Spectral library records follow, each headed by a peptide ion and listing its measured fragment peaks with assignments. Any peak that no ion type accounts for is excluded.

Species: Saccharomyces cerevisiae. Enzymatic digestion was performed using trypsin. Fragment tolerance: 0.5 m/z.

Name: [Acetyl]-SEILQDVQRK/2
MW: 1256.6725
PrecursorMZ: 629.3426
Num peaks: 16
241.12 476 b2-H2O
344.22 637 a3
354.21 168 b3-H2O
372.22 702 b3
373.23 162 b3 isotope
413.30 172 y3-H2O
443.80 205 y7^2+
485.30 271 b4
500.35 177 y8^2+
530.38 775 y4
564.86 980 y9^2+
620.37 288 precursor-H2O^2+
645.41 900 y5
773.46 999 y6
869.53 209 y7-NH3
886.55 700 y7
Assignment confidence: 0.99